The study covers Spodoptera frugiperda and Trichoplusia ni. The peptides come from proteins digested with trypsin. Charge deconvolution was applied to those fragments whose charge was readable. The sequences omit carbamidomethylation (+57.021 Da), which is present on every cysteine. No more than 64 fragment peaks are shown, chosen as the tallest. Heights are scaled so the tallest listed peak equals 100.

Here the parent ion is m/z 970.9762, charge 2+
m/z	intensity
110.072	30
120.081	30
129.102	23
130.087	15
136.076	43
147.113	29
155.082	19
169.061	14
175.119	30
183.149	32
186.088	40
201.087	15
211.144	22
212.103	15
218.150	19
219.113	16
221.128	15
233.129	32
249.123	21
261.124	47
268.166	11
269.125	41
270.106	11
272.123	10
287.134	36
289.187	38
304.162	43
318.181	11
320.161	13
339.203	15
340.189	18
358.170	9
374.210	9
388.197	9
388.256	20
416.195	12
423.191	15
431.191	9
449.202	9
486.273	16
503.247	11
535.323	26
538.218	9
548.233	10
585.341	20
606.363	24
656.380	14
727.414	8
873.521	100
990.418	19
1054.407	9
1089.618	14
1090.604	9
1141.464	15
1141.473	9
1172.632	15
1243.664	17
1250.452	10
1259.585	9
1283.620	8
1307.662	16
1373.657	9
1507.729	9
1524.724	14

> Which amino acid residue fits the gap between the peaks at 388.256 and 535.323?
A gap of 147.067 fits phenylalanine (F), residue mass 147.068.

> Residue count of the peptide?
The peptide has 19 residues.

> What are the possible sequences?
GQTFAEAM(ox)SEPGLAFVAAK (99%)

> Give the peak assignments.
147.113 y1
218.150 y2
289.187 y3
388.256 y4
535.323 y5
606.363 y6
873.521 y9
1307.662 y13
1507.729 y15
186.088 b2
287.134 b3
129.102 y1-H2O
130.087 y1-NH3
1172.632 y12-CH4SO
1243.664 y13-CH4SO
169.061 b2-NH3
269.125 b3-H2O
270.106 b3-NH3
416.195 b4-H2O
268.166 PGL internal
272.123 AEA internal
318.181 AFV internal
320.161 TFA internal
339.203 PGLA internal
449.202 TFAE internal
486.273 PGLAF internal
585.341 PGLAFV internal
120.081 immonium F